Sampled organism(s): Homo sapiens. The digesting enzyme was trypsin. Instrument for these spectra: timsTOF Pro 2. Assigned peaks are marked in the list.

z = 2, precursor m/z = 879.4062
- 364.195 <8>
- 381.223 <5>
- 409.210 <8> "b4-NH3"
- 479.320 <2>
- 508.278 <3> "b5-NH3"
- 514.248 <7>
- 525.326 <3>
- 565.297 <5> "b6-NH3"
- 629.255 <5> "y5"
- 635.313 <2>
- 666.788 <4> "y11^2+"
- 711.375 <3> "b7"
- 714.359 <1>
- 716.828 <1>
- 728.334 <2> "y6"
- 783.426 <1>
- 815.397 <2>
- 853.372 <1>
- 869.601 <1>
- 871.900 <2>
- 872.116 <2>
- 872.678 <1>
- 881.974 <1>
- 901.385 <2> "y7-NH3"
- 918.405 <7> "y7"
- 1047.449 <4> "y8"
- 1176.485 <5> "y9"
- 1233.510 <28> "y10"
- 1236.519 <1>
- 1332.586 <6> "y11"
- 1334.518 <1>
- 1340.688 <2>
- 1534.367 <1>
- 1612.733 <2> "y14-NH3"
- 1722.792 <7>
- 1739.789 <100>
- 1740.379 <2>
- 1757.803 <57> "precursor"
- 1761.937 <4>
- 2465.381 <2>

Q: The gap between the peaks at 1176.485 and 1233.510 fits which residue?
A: That is a gap of 57.025, so it matches glycine (G) (residue mass 57.021).

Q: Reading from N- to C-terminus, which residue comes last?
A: R, arginine.

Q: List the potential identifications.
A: QPTVVGEEW(kyn)VDDHSR
ID confidence: 90%
Other contenders: none

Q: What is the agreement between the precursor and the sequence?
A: The calculated m/z is 879.4081, so the error is -2.2 ppm.

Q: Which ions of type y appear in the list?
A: y5, y6, y7, y8, y9, y10 and y11.

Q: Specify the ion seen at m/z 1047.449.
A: mz=1047.449; ion=y8; description=the last 8 residues (EWVDDHSR), charge 1+